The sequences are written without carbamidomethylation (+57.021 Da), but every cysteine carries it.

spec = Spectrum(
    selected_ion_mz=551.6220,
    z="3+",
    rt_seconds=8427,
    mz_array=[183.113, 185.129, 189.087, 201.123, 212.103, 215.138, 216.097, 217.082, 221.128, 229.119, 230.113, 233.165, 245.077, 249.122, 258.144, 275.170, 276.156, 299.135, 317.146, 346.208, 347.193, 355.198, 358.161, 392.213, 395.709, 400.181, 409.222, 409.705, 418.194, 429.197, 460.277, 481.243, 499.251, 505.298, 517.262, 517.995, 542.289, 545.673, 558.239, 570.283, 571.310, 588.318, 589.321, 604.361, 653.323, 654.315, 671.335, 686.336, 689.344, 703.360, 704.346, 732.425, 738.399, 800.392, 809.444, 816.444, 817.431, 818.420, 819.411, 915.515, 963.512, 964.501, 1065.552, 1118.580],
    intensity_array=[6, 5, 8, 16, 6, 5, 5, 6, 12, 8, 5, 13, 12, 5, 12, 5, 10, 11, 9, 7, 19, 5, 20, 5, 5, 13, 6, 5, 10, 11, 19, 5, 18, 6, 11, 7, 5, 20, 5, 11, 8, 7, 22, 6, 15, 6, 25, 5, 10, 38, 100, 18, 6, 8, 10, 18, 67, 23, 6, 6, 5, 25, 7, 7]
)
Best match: TSQTVATFLDELAQ[Deamidated]K
Match probability: 0.99
Modified residues: deamidation on Q14; Chemical formula: C72H117N17O27; Calculated monoisotopic mass: 1651.8305 Da; Explained intensity: 67%; Cleavages seen: 12 of 14; Precursor neutral mass: 1651.844 Da; Residues the ladder does not order: T1-S2, Q14-K15
Peak annotations:
ion	m/z
y2	276.16
y3	347.19
y4	460.28
y5	589.32
y6	704.35
y7	817.43
y7^2	409.22
y8	964.50
y9	1065.55
b2	189.09
b3	317.15
b4	418.19
b5	517.26
b7	689.34
y2-H2O	258.14
y5-H2O	571.31
y6-H2O	686.34
y10-H2O	1118.58
b3-H2O	299.14
b4-H2O	400.18
b5-H2O	499.25
b6-H2O	570.28
b7-H2O	671.34
int. TV-H2O	183.11
int. LA	185.13
int. TV	201.12
int. QT-H2O	212.10
int. SQ	216.10
int. DE-CO	217.08
int. TF-CO	221.13
int. LD	229.12
int. QT	230.11
int. DE	245.08
int. TF	249.12
int. LDE	358.16
int. DELA	429.20

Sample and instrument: Sample organism: Homo sapiens. Experimental condition: run type: fraction series; material: cell lysate tryptic digest; method: 2D SCX-RP UHPLC-MS/MS, long gradients; fraction: SCX 10 mM salt step. Digestion enzyme: trypsin. Fragmentation used: HCD.